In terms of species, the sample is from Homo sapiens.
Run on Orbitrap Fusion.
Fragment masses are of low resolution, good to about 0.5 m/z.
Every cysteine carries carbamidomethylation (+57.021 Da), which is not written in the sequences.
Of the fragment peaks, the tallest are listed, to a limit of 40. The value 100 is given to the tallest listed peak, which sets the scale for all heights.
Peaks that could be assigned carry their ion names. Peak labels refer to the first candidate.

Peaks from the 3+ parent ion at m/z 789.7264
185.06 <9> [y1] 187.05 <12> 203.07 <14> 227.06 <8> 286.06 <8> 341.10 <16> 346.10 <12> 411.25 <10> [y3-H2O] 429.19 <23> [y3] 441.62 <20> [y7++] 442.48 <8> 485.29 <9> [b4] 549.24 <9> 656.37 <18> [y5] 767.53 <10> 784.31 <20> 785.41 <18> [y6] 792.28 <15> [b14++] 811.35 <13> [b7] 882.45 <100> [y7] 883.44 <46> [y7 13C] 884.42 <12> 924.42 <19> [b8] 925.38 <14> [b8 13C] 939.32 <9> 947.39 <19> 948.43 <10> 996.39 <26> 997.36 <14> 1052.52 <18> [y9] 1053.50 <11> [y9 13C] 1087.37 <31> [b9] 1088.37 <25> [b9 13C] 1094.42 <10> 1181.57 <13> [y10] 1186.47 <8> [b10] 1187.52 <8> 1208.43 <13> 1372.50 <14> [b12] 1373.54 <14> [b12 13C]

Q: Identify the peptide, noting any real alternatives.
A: FEAHPNDLYVEGLPENIPFR[+10.0083]
Conf.: confident